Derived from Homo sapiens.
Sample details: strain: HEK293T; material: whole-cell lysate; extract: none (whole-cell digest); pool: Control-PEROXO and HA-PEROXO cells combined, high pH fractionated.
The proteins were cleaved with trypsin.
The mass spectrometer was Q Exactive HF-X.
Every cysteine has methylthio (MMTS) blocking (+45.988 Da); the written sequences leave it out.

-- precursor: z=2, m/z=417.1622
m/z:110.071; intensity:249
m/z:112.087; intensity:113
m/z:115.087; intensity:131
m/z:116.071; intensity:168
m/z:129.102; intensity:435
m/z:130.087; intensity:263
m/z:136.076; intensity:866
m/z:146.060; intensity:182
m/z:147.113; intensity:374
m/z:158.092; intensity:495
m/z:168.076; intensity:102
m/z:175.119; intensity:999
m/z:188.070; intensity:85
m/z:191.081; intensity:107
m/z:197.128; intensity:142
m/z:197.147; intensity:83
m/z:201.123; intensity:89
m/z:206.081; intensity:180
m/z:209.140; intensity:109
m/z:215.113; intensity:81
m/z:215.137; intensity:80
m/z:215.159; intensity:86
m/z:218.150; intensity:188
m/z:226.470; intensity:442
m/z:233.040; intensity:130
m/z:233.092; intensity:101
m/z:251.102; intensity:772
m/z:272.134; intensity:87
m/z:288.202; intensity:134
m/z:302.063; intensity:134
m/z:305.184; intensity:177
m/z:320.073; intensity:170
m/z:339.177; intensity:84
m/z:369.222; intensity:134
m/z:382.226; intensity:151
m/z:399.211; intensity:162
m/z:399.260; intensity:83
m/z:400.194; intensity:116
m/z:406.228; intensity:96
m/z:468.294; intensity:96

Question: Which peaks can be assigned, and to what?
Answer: 147.11 is y1, 218.15 is y2, 305.18 is y3, 406.23 is y4, 129.10 is y1-H2O, 130.09 is y1-NH3, 201.12 is y2-NH3, 251.10 is a2, 136.08 is imm(Y)

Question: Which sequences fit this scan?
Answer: DYCTSAK [strong, 95%]